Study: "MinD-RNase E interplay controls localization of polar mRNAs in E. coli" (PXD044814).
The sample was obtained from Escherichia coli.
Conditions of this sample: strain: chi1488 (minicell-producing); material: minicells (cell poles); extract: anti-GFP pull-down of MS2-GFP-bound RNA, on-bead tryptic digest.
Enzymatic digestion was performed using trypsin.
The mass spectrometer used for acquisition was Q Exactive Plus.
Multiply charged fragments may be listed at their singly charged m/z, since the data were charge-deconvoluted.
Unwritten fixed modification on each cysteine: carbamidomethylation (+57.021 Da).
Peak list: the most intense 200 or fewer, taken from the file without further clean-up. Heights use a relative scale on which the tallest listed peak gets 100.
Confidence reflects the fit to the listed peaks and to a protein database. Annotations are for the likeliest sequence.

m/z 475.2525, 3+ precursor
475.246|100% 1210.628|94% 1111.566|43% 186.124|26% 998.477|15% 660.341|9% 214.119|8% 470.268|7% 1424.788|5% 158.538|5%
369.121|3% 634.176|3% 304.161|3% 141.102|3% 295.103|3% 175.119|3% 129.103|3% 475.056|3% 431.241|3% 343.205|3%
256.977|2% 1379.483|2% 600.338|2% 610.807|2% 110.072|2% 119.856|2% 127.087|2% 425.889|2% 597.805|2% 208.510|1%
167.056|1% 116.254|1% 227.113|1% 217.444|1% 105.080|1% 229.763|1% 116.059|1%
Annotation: 110.07 H immonium, 175.12 y1, 186.12 a2, 214.12 b2, 304.16 y2, 998.48 y8, 1111.57 y9, 1210.63 y10
Proposed peptide: NVVLTHNGREER (confidence 0.90)
Calculated monoisotopic mass: 1422.7328 Da | Error: +2.0 ppm | Backbone bonds with an ion: 5 of 11 | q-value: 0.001 | Protein match: Putative polysaccharide export protein wza (wza, P0A931) | Residues: 212-223 | Measured neutral mass: 1422.736 Da | Stretches of unproven order: N1-V2, T5-E10